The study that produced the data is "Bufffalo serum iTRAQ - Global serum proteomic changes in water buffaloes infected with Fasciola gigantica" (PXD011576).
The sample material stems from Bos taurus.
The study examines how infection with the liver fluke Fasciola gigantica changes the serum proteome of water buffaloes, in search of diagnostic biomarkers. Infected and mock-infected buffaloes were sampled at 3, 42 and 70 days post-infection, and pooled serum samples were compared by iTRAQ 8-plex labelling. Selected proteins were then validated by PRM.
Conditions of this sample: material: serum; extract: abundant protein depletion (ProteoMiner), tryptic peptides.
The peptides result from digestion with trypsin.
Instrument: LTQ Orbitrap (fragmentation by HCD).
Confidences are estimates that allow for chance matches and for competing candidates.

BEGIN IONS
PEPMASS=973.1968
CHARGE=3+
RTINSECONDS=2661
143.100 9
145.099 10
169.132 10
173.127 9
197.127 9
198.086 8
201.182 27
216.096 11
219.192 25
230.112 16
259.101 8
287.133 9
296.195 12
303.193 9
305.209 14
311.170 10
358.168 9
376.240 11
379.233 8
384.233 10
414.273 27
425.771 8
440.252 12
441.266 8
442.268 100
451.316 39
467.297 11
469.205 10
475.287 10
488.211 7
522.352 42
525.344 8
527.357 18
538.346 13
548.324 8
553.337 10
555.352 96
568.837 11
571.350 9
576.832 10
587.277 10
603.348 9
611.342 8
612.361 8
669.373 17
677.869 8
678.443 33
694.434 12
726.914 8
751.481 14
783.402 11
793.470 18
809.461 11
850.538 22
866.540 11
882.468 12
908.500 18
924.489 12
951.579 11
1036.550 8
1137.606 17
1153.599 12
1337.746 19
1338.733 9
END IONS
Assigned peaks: none made
Best match: no peptide assigned
Observed mass: 2916.569 Da